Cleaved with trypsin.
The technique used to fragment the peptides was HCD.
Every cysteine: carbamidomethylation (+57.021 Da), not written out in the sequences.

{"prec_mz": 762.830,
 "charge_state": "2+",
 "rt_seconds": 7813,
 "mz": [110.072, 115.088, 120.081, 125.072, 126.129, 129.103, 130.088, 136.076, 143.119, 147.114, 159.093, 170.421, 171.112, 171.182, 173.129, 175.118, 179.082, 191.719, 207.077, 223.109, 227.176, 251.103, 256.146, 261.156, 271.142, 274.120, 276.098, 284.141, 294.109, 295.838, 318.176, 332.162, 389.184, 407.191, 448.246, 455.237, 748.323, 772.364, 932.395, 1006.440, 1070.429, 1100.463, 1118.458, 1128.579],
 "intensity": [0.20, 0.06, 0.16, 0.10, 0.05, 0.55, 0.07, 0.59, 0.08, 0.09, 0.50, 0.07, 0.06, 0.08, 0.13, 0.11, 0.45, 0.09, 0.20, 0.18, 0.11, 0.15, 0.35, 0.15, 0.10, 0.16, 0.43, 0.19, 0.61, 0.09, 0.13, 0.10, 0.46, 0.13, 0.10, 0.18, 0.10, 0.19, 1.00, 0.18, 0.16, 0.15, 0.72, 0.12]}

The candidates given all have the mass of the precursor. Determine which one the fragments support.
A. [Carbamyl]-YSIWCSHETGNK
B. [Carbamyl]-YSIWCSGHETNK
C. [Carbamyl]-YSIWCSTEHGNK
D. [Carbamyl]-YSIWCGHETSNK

Best fit: C
Series b and y, matched ions: 9 for A, 8 for B, 11 for C and 8 for D.

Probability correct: 0.99
Interpreted peaks:
  932.395 y8+
  1118.458 y9+
  294.109 b2+
  136.076 immonium Y
  129.103 y1-H2O+
  159.093 immonium W
  389.184 b3-H2O+
  179.082 a1+
  276.098 b2-H2O+
  207.077 b1+
  110.072 immonium H
  772.364 y7+
  455.237 y4+
  1070.429 b8+
  1100.463 y9-H2O+
  261.156 y2+
  407.191 b3+
  318.176 y3+
  147.114 y1+
  130.088 y1-NH3+